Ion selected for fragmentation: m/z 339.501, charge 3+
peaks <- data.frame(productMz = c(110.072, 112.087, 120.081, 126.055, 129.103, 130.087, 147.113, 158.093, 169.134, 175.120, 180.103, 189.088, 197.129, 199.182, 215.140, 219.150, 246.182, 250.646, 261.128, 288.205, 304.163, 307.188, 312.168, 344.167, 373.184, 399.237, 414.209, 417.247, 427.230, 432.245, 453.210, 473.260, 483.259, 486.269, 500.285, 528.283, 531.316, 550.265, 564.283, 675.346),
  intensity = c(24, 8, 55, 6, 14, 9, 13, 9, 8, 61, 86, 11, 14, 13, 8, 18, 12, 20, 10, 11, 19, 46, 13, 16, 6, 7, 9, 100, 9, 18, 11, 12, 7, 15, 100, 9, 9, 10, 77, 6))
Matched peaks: {"y1": 175.120, "y4": 550.265, "y5++": 344.167, "y1-NH3": 158.093, "y3-CH4SO": 373.184, "y4-CH4SO": 486.269, "y5-CH4SO++": 312.168, "a2": 189.088, "immonium H": 110.072, "immonium R-NH3": 112.087}
Suggested sequence: SELHLM[Oxidation]DR
Reliability: 0.90
Mods: oxidation on M6; Theoretical neutral mass: 1015.4757 Da; Explained intensity: 19%; Backbone bonds with an ion: 3 of 7; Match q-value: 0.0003; From protein: Leucine-rich PPR motif-containing protein, mitochondrial (LRPPRC, P42704); Species: Homo sapiens

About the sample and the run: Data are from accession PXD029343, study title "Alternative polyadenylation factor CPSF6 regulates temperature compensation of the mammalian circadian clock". Origin (species): Homo sapiens. Experimental condition: strain: U-2 OS; material: cells. The enzyme used for digestion was trypsin. Acquired on Q Exactive HF with HCD.